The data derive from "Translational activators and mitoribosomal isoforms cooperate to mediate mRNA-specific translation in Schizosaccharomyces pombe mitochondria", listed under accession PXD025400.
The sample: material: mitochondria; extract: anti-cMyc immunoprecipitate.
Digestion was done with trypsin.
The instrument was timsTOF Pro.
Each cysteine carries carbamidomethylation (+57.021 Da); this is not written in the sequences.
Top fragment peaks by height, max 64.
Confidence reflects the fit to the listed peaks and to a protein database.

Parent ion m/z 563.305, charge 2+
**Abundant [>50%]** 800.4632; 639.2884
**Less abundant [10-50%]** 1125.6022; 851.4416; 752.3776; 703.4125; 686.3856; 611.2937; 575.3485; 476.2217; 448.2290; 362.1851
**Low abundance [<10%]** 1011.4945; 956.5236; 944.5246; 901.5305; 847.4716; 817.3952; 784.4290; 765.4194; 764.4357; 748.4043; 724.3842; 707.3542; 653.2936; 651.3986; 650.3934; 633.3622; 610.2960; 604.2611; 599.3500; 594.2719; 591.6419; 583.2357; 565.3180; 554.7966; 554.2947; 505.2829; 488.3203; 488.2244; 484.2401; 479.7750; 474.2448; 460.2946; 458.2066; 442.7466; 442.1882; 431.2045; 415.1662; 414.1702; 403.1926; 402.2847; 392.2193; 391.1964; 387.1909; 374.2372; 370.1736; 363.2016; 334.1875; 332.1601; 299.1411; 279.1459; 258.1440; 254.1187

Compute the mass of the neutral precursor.
From (m/z − 1.00728) × 2 we get 1124.595 Da.

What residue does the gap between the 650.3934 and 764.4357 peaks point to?
The residue matching the gap of 114.0423 is asparagine (N), residue mass 114.0429.

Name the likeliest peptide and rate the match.
[Gln->pyro-Glu]-QLHNYLVQK
Confidence in the match: almost certain, 99%
Also possible: nothing close

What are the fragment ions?
| m/z | ion |
|---|---|
| 374.24 | y3 |
| 650.39 | y5 |
| 764.44 | y6 |
| 362.19 | b3 |
| 476.22 | b4 |
| 639.29 | b5 |
| 752.38 | b6 |
| 851.44 | b7 |
| 258.14 | y2-17 |
| 633.36 | y5-17 |
| 458.21 | b4-18 |
| 334.19 | a3 |
| 448.23 | a4 |
| 611.29 | a5 |
| 724.38 | a6 |
| 554.29 | precursor-18(2+) |
| 554.80 | precursor-17(2+) |
| 1125.60 | precursor |
| 391.20 | internal-NYL |